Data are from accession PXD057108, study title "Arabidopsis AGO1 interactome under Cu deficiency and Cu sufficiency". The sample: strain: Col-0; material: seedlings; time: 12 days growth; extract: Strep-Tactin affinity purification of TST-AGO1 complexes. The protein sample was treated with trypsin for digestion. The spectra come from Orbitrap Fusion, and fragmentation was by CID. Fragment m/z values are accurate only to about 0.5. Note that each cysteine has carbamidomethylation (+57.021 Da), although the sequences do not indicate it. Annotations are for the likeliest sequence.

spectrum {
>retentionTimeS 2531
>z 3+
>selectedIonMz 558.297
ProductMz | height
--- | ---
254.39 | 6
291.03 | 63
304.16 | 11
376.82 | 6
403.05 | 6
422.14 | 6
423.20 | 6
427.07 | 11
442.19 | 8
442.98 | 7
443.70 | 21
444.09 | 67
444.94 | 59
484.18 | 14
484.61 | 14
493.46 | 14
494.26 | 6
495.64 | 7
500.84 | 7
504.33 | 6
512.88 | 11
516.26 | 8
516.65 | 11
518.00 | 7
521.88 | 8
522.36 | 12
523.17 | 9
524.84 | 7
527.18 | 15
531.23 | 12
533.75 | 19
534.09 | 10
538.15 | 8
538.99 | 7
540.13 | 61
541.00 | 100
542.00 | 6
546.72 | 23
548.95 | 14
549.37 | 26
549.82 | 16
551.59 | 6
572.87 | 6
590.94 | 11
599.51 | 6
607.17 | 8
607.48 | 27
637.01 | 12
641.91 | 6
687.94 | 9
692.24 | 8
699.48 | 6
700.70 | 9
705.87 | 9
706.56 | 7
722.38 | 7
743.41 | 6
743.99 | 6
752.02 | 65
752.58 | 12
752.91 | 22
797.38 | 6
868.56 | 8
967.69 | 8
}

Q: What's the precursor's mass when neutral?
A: 1671.869 Da, from (m/z − 1.00728) × 3.

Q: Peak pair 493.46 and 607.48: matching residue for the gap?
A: The gap amounts to 114.02; the matching residue is asparagine (N) at residue mass 114.04.

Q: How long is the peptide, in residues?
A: Peptide length = 15 residues.

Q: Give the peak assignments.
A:
y4+: 493.46
y5+: 607.48
y5++: 304.16
y9++: 516.65
y10++: 572.87
y11++: 637.01
y13++: 752.02
b8+: 868.56
b9+: 967.69
b9++: 484.18
b10++: 534.09
b11++: 590.94

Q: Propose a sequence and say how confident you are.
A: GIETKLPEVVNCSAR, 0.99

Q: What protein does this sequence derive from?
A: Flowering time control protein FPA (FPA, Q8LPQ9), residues 463 to 477; number of other genes with the same peptide: 4.

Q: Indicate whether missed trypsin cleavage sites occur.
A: 1 skipped, after K5.

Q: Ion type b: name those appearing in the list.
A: b8, b9, b10 and b11.

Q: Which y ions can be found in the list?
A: y4, y5, y9, y10, y11 and y13.